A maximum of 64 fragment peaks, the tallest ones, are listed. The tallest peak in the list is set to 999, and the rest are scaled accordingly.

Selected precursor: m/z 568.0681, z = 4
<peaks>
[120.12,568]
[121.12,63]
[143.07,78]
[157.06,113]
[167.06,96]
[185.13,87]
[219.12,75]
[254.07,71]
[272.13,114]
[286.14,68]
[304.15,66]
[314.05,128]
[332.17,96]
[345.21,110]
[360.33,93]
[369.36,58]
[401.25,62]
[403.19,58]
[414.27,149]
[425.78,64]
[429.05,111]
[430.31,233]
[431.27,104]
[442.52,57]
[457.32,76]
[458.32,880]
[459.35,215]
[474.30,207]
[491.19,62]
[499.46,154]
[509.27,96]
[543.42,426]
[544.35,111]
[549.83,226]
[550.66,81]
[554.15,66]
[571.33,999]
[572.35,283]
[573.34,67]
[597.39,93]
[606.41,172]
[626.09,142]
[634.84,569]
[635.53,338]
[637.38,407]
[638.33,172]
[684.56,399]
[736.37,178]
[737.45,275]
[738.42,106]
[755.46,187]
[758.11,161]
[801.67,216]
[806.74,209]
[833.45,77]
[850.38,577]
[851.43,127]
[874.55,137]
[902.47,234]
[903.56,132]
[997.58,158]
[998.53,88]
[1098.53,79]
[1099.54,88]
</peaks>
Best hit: RSTILPSFVGLTFNVYNGRK - very strong, 99%
Modified residues: none
Elemental formula: C104H165N29O28
Monoisotopic mass: 2268.2379 Da
Matched intensity: 75%
Source protein: 30S ribosomal protein S19 (rpsS, A0ABU5LV97)
Protein positions: 38-57
Order not fixed by the main ion series: R1-T3, G18-K20
Assigned peaks:
y3 360.33
y4 474.30
y5 637.38
y6 736.37
y7 850.38
y7++ 425.78
y8 997.58
y8++ 499.46
y9 1098.53
y9++ 549.83
y10++ 606.41
y11++ 634.84
y12++ 684.56
y13++ 758.11
y14++ 801.67
b3 345.21
b4 458.32
b5 571.33
b7 755.46
b8 902.47
y4-NH3 457.32
y7-NH3 833.45
y10-H2O++ 597.39
b7-H2O 737.45
a4 430.31
a5 543.42
a8 874.55
immonium F 120.12
b4 iso1 459.35
b5 iso1 572.35
y5 iso1 638.33
y7 iso1 851.43
b8 iso1 903.56
y8 iso1 998.53

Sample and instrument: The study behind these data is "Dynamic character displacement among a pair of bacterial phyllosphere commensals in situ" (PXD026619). Organisms in this study: Rhizobium sp. Leaf68 and Sphingomonas sp. Leaf257. Digestion was done with trypsin. Recorded with HCD fragmentation (instrument: Orbitrap Fusion). Fragment tolerance: 0.5 m/z.